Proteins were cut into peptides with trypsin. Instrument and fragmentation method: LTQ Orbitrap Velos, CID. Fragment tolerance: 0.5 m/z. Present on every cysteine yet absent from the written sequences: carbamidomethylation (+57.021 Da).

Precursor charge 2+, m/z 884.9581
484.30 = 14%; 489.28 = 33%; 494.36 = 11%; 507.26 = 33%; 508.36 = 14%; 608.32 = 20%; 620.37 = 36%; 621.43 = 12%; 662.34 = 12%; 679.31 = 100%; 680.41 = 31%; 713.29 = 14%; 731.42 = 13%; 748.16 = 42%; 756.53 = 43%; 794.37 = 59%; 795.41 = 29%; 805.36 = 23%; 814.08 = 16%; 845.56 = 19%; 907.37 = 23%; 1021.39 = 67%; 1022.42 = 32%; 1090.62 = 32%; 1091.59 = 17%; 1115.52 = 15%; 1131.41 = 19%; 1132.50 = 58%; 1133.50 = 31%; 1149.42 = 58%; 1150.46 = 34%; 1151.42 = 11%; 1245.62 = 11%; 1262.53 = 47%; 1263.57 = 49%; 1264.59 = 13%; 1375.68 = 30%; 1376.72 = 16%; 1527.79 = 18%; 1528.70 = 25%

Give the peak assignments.
y4 494.36 | y5 608.32 | y6 679.31 | y7 794.37 | y8 907.37 | y9 1021.39 | y10 1149.42 | y11 1262.53 | y12 1375.68 | y13(2+) 756.53 | y14(2+) 814.08 | b5 507.26 | b6 620.37 | b10 1090.62 | b14 1527.79 | y6-17 662.34 | y10-18 1131.41 | y10-17 1132.50 | y11-17 1245.62 | b5-18 489.28 | b7-17 731.42 | b5 isotope 508.36 | b6 isotope 621.43 | y6 isotope 680.41 | y7 isotope 795.41 | y9 isotope 1022.42 | b10 isotope 1091.59 | y10-17 isotope 1133.50 | y10 isotope 1150.46 | y12 isotope 1376.72

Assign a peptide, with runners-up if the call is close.
AADK(+8.01)LIQNLDANHDGR(+10.01)
P(correct): 0.99

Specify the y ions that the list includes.
y4, y5, y6, y7, y8, y9, y10, y11, y12, y13 and y14.

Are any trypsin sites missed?
There are none.

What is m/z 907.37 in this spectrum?
m/z 907.37 is labelled y8, which refers to the last 8 residues (LDANHDGR), charge 1+.

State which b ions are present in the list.
b5, b6, b10 and b14.